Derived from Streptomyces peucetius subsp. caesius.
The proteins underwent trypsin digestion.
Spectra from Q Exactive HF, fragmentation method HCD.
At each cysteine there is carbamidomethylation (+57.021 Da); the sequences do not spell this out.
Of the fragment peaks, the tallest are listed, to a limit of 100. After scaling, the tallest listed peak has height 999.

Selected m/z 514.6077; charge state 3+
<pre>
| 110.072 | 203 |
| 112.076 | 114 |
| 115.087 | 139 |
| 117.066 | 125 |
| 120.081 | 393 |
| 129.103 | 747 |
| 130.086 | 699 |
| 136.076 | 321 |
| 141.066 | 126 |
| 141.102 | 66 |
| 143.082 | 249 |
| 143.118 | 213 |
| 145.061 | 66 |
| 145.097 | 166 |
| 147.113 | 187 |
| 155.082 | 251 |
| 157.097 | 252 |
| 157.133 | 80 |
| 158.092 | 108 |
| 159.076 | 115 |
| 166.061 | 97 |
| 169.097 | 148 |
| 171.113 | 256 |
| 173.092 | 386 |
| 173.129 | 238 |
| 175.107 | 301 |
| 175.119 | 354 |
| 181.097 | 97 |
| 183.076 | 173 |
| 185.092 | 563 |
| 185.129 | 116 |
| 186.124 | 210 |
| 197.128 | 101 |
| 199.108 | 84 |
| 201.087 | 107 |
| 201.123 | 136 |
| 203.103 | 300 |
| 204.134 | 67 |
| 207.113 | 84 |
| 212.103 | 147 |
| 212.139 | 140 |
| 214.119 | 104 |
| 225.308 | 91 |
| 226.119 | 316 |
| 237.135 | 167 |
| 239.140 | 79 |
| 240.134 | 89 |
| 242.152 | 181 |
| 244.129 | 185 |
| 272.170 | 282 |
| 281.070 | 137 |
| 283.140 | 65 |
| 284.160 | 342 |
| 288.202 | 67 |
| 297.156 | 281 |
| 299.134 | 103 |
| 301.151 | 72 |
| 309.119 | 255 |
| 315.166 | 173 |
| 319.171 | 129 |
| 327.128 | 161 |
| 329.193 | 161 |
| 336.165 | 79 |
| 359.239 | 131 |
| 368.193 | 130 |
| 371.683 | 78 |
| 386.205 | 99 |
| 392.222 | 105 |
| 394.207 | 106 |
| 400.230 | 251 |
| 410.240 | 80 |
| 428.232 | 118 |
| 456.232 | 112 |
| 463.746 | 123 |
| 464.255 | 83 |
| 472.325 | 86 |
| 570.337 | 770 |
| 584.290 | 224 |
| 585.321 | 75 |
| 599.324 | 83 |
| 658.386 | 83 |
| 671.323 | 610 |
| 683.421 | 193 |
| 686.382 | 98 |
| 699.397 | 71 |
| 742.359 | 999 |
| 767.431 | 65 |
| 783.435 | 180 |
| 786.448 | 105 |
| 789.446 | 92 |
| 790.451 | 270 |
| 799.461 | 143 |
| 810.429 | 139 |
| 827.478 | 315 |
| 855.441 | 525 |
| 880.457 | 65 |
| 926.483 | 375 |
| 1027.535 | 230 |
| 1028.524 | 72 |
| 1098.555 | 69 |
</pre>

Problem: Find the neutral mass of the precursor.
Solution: Taking the proton mass 1.00728 off the m/z and then multiplying by 3 gives 1540.801 Da.

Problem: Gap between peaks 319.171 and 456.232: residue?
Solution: The residue matching the gap of 137.061 is histidine (H), residue mass 137.059.

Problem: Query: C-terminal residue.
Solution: The residue is arginine (R).

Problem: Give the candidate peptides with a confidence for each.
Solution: TTVAAATALASAGHGSR [0.99]

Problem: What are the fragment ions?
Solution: y(8) = 742.359, y(7) = 671.323, b(2)-H2O = 185.092, y(9) = 855.441, y(10) = 926.483, y(1) = 175.119, b(3)-H2O = 284.160, internal AAT-H2O = 226.119, a(2) = 175.107, b(2) = 203.103, y(11) = 1027.535, y(6) = 584.290, imm. H = 110.072, internal AAT = 244.129, internal VAA = 242.152, internal AAAT = 315.166, y(3) = 319.171, y(10)^2 = 463.746, y(4) = 456.232, y(1)-NH3 = 158.092, internal AAA = 214.119, y(7)^2 = 336.165, y(8)^2 = 371.683, y(12) = 1098.555

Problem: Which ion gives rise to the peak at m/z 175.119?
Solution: That's y(1) at m/z 175.119, in other words the last residue (R), charge 1+.